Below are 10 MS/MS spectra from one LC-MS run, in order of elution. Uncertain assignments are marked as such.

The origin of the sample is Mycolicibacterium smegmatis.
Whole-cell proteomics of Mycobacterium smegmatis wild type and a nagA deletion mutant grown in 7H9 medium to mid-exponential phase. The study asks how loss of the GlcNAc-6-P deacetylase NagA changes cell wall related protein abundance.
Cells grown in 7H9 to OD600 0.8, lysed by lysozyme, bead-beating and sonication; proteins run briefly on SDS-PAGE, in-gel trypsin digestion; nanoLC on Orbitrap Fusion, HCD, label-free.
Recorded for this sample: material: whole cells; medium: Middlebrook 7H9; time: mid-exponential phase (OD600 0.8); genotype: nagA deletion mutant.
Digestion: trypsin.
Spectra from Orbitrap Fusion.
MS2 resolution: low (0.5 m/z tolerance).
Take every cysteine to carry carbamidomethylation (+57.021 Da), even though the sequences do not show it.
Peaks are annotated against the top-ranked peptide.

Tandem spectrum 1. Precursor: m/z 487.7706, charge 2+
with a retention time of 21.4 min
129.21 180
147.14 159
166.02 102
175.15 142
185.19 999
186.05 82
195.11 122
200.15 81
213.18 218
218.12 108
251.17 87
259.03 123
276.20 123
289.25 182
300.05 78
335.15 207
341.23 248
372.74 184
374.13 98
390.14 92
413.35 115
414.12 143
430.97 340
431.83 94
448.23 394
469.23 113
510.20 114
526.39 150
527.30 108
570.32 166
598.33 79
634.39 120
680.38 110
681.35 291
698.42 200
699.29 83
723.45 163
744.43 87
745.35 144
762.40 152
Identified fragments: 147.14 is y1 +K, 218.12 is y2 +A, 289.25 is y3 +A, 390.14 is y4 +T, 634.39 is y6 +M[Oxidation]P, 762.40 is y7 +Q, 430.97 is y8(2+) +V, 213.18 is b2 +LV, 341.23 is b3 +Q, 129.21 is y1-18, 200.15 is y2-18, 744.43 is y7-18, 745.35 is y7-17, 195.11 is b2-18, 185.19 is a2
Hits:
1. LVQM[Oxidation]PTAAK, probability 0.99
Chemical formula: C42H75N11O13S
Residues whose order the peaks leave open: M4-P5

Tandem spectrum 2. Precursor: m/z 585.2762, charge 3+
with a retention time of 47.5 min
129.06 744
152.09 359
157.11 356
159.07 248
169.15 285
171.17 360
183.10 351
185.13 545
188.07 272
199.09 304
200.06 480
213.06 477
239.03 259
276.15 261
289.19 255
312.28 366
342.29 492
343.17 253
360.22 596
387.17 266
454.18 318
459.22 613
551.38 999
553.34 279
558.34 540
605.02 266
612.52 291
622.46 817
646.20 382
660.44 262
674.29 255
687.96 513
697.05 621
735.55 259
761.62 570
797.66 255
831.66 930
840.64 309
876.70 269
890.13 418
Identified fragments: 312.28 is y2 +HR, 454.18 is y4 +AA, 551.38 is y5 +P, 276.15 is y5(2+), 622.46 is y6 +A, 735.55 is y7 +I, 612.52 is y11(2+), 200.06 is b2 +AQ
Hits:
1. AQSEDPEDFIAPAAHR, probability 0.90
Chemical formula: C75H112N22O27
Residues whose order the peaks leave open: A1-Q2, S3-D5, P6-F9, H15-R16

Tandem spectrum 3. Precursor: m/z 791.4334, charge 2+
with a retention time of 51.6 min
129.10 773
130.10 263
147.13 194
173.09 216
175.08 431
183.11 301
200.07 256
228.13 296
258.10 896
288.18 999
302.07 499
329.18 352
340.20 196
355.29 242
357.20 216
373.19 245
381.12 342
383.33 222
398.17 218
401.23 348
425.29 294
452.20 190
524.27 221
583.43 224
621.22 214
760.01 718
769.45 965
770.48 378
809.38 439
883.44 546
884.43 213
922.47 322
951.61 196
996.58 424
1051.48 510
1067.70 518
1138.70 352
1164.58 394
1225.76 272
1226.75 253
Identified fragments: 147.13 is y1 +K, 769.45 is y7, 883.44 is y8 +N, 996.58 is y9 +L, 1067.70 is y10 +A, 1138.70 is y11 +A, 1225.76 is y12 +S, 129.10 is b2 +GA, 258.10 is b3 +E, 357.20 is b4 +V, 228.13 is y2-18, 583.43 is y5-18, 340.20 is b4-17, 329.18 is a4, 770.48 is y7 iso1, 884.43 is y8 iso1, 1226.75 is y12 iso1
Hits:
1. GAEVSAALNPAQQVVK, probability 0.99
Chemical formula: C68H116N20O23
Residues whose order the peaks leave open: G1-A2, P10-V15

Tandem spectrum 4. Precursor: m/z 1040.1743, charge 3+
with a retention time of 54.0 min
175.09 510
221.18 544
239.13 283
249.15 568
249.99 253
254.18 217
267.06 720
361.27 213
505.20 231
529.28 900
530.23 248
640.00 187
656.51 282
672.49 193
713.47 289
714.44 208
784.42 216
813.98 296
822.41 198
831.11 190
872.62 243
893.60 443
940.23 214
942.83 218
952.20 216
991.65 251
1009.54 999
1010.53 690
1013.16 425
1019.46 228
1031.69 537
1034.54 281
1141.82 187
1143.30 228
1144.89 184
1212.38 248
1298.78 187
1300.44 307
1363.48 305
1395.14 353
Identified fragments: 175.09 is y1 +R, 361.27 is y3 +AD, 529.28 is y5 +PA, 713.47 is y7 +AL, 784.42 is y8 +A, 1009.54 is y10 +PQ, 505.20 is y10(2+), 1298.78 is y13 +STT, 1300.44 is y23(2+), 267.06 is b2 +EH, 249.15 is b2-18, 640.00 is b11-18(2+), 239.13 is a2, 1034.54 is parent-18(3+), 530.23 is y5 iso1, 1010.53 is y10 iso1
Hits:
1. EHPGVLHLYIHTM[Oxidation]EM[Oxidation]STTPQAALPAADR, probability 0.90
Chemical formula: C135H212N38O43S2
Residues whose order the peaks leave open: E1-H2, P3-V5, L6-M15, S16-T18, P19-Q20, A22-L23, P24-A25, A26-D27

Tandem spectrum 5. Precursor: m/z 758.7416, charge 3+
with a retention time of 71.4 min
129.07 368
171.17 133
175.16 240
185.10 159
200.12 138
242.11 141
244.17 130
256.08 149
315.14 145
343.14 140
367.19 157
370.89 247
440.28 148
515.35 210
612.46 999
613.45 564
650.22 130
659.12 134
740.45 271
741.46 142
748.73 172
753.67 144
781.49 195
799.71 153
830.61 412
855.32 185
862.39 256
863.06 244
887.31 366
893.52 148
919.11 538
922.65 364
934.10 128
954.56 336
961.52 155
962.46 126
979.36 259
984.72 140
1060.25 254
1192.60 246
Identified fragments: 175.16 is y1 +R, 748.73 is y14(2+), 862.39 is y16(2+) +VE, 244.17 is b2 +RS, 315.14 is b3 +A, 650.22 is b6 +HVV, 343.14 is y2-18, 1192.60 is y11-18, 129.07 is a1
Hits:
1. RSAHVVELTAVTADAHAALWR, probability 0.45
2. something unlisted, probability 0.55

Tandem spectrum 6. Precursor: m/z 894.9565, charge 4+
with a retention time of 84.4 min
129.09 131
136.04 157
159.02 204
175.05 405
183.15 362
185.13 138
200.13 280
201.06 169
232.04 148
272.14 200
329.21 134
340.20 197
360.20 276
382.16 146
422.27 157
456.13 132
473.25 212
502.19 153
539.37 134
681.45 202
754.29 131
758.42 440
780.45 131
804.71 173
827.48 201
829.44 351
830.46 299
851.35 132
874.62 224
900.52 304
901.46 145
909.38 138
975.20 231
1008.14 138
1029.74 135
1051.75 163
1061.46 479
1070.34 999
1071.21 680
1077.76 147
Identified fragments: 175.05 is y1 +R, 232.04 is y2 +G, 360.20 is y4 +GA, 473.25 is y5 +L, 758.42 is y8 +GEV, 829.44 is y9 +A, 900.52 is y10 +A, 129.09 is b2 +AG, 200.13 is b4(2+) +LR, 681.45 is b7 +PAD, 780.45 is b8 +V, 754.29 is b15(2+), 1070.34 is b22(2+), 975.20 is b20-18(2+), 136.04 is immonium Y, 901.46 is y10 iso1
Hits:
1. AGLRPADVGYLEAHGTGTSLGDPIEAQAAGEVLGAGR, probability 0.90
Chemical formula: C153H246N46O53
Residues whose order the peaks leave open: A1-G2, L3-R4, P5-D7, G9-G15, T16-D22, P23-Q27, G30-V32, G34-A35

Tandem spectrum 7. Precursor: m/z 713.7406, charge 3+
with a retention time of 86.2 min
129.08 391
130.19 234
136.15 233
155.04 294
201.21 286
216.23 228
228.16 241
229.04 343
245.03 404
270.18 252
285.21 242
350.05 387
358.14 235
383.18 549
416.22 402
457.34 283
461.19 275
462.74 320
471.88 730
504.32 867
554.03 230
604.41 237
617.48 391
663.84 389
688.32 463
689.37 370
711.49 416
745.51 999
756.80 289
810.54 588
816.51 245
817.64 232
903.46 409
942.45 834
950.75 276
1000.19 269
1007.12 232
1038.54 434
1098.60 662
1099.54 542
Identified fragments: 942.45 is y8, 471.88 is y8(2+), 663.84 is y12(2+), 504.32 is b4, 617.48 is b5 +L, 1098.60 is b10, 270.18 is y2-18, 457.34 is y4-17, 129.08 is a1, 216.23 is a2, 1099.54 is b10 iso1
Hits:
1. RSFILVPGIDVPFHSSVLR, probability 0.90
Chemical formula: C100H159N27O25
Residues whose order the peaks leave open: R1-I4, V6-P7, G8-D10, P12-R19

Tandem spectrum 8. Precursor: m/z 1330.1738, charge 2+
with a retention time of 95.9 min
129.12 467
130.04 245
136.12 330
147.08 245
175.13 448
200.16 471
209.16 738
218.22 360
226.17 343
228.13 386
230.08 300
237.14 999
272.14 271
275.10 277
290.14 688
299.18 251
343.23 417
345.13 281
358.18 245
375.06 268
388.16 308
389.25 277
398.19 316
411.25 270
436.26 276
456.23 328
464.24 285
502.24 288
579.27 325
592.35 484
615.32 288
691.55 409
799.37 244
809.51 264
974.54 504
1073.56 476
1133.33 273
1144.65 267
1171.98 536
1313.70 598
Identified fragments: 147.08 is y1 +K, 218.22 is y2 +A, 592.35 is y6, 691.55 is y7 +V, 1313.70 is y12, 237.14 is b2 +HV, 464.24 is b5 +AGV, 579.27 is b6 +D, 974.54 is b9 +TFF, 1073.56 is b10 +V, 1144.65 is b11 +A, 129.12 is y1-18, 200.16 is y2-18, 290.14 is b3-18, 809.51 is b8-18, 209.16 is a2, 436.26 is a5, 799.37 is a8, 136.12 is immonium Y
Hits:
1. HVAGVDTFFVATTPQYSFVSSSLAK, probability 0.90
Chemical formula: C123H183N29O37
Residues whose order the peaks leave open: H1-V2, A3-V5, T7-F9, P14-F18, S20-L23

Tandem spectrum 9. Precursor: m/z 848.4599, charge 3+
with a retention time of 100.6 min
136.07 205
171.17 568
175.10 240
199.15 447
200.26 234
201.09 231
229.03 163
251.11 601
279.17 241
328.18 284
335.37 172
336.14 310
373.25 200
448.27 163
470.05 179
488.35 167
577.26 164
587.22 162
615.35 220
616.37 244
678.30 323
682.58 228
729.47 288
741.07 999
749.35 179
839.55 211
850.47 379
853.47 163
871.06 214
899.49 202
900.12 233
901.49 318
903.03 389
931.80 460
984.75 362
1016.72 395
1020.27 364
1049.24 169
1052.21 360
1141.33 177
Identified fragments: 175.10 is y1 +R, 373.25 is y3 +VV, 488.35 is y4 +D, 616.37 is y6 +GA, 729.47 is y7 +L, 901.49 is y9 +GD, 903.03 is y18(2+), 931.80 is y19(2+) +G, 1016.72 is y21(2+) +GI, 678.30 is y21(3+), 1052.21 is y22(2+) +A, 199.15 is b2 +VV, 328.18 is b3 +E, 850.47 is b18(2+), 171.17 is a2
Hits:
1. VVELAGIGPGPHAAM[Oxidation]ILGDLGADVVR, probability 0.99
Chemical formula: C112H187N31O34S
Residues whose order the peaks leave open: G6-I7, P9-L17, G21-A22

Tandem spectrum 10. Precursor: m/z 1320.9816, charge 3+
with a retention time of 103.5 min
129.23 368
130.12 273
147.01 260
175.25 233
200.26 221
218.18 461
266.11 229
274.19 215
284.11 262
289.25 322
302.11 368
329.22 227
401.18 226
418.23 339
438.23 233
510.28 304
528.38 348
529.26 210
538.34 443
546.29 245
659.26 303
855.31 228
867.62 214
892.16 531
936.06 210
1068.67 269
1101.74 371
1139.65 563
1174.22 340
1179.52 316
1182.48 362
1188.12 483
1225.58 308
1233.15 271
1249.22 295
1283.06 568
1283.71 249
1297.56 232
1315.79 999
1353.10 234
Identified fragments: 147.01 is y1 +K, 218.18 is y2 +A, 289.25 is y3 +A, 418.23 is y4 +E, 546.29 is y5 +Q, 659.26 is y6 +I, 855.31 is y8 +PV, 892.16 is y15(2+), 1283.06 is y33(3+), 302.11 is b2 +DW, 401.18 is b3 +V, 538.34 is b4 +H, 1297.56 is b22(2+), 1068.67 is b27(3+), 1101.74 is b28(3+) +V, 1139.65 is b29(3+) +I, 129.23 is y1-18, 200.26 is y2-18, 284.11 is b2-18, 1353.10 is b23-17(2+) or b23-18(2+)
Hits:
1. DWVHQFAAEVVRPAAAEWDEREETPWPVIQEAAK, probability 0.90
Chemical formula: C180H262N48O54
Residues whose order the peaks leave open: Q5-D19, E20-E22, E23-W26